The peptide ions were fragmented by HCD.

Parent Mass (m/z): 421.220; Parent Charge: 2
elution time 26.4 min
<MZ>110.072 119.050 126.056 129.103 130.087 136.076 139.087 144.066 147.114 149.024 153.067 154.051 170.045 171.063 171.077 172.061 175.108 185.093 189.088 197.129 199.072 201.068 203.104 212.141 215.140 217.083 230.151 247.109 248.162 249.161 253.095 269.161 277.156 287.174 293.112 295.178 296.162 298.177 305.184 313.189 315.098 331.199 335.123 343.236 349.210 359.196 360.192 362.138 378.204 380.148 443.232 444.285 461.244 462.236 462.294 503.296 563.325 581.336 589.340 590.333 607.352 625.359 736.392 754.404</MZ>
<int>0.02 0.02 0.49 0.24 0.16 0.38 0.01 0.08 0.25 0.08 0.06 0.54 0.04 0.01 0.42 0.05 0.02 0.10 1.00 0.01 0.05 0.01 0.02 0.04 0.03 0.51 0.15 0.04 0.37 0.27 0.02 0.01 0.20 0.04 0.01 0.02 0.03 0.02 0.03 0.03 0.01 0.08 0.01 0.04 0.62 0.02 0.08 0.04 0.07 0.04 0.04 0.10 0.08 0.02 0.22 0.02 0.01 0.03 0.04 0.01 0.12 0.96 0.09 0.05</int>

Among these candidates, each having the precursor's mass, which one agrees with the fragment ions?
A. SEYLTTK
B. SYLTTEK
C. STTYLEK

Candidate A.

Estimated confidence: 0.99
Fragment ions: y1-H2O (129.103) | y1-NH3 (130.087) | imm Y (136.076) | y1 (147.114) | TT-CO internal (175.108) | TT-H2O internal (185.093) | a2 (189.088) | LT-H2O internal (197.129) | b2-H2O (199.072) | TT internal (203.104) | LT internal (215.140) | b2 (217.083) | y2-H2O (230.151) | y2 (248.162) | YL-CO internal (249.161) | YL internal (277.156) | EY internal (293.112) | y3-H2O (331.199) | y3 (349.210) | YLT-H2O internal (360.192) | b3-H2O (362.138) | YLT internal (378.204) | b3 (380.148) | y4-H2O (444.285) | y4 (462.294) | y5-H2O (607.352) | y5 (625.359) | y6-H2O (736.392) | y6 (754.404)